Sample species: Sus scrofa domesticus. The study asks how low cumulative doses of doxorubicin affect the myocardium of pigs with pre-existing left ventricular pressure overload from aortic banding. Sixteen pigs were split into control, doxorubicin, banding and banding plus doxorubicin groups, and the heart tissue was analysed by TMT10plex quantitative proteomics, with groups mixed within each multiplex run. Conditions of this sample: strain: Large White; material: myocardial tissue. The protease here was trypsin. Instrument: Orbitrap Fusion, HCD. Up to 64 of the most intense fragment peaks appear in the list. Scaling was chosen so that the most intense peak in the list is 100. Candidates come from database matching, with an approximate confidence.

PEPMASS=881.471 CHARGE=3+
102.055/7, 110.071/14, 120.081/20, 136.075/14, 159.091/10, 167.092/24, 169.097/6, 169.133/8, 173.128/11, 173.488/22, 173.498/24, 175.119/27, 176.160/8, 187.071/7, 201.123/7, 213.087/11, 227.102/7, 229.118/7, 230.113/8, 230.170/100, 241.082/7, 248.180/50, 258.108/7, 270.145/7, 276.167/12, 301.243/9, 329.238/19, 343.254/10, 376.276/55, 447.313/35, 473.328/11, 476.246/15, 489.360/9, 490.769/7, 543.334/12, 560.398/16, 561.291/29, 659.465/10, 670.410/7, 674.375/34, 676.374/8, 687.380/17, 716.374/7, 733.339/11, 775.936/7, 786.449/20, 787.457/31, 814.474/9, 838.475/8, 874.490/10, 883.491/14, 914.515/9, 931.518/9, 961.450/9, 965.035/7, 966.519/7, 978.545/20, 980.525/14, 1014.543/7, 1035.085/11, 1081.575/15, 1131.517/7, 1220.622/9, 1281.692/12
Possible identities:
#1 (tmt)-MAEILSGTETVSLTH(cam)VAQEALR (0.90)
Mods: a TMT 6/10/11-plex tag on the N-terminus and carbamidomethylation on H15
Theoretical neutral mass: 2641.3948 Da
Explained intensity: 36%
Bonds covered: 11 of 21
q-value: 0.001
Precursor neutral mass: 2641.391 Da
Order taken from the database: M1-E3, T8-V11, S12-L13, A17-L21
Ion assignments: Imm-E 102.055, Imm-H 110.071, y1 175.119, tag ion 230.170, y8++ 490.769, b3 561.291, b4 674.375, y6 687.380, y7 786.449, b5 787.457, b6 874.490, b7 931.518, y8 980.525, b8-H2O 1014.543, y9 1081.575, y11 1281.692